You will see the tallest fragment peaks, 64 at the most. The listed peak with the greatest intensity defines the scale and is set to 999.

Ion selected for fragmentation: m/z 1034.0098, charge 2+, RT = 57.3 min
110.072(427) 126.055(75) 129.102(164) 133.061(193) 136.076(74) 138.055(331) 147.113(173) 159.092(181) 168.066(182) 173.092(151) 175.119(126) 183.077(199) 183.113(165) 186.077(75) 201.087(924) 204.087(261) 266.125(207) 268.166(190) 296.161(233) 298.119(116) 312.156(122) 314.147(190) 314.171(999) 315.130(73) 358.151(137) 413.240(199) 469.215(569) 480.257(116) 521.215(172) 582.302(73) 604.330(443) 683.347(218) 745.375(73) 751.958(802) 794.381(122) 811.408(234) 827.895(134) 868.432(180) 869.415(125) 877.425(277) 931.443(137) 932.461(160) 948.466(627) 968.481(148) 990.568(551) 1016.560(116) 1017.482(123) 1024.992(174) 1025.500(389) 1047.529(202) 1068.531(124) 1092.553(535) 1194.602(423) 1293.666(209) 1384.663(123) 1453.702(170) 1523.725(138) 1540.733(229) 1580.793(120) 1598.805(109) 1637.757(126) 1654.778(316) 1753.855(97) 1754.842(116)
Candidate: EAIVNSC[Carbamidomethyl]VFVHQTLHQAN (0.99)
Formula: C89H139N27O28S; Calculated mass: 2066.0004 Da; Explained intensity: 62%; Cleavages seen: 16 of 17; Protein's organism: Homo sapiens; Measured neutral mass: 2066.005 Da; Stretches of unproven order: E1-A2
Labelled peaks:
314.17  b3
201.09  b2
948.47  y8
469.22  y4
110.07  immonium H
1194.60  y10
1025.50  precursor-NH3^2
1654.78  y14
877.43  y15^2
811.41  y7
296.16  b3-H2O
1540.73  y13
683.35  y6
1293.67  y11
266.13  int. HQ
1047.53  y9
183.08  b2-H2O
413.24  b4
133.06  y1
314.15  y3-H2O
868.43  b15^2
1024.99  precursor-H2O^2
1453.70  y12
932.46  b16^2
173.09  a2
931.44  y8-NH3
827.90  y14^2
1637.76  y14-NH3
1384.66  b12
794.38  y7-NH3
1580.79  b14-H2O
480.26  int. HQTL
1598.81  b14
1753.86  y15
315.13  y3-NH3
582.30  y5

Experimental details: Sample: Homo sapiens. Experimental condition: material: bladder tissue; method: LC-MS/MS, Q Exactive HF. The fragmentation method was HCD.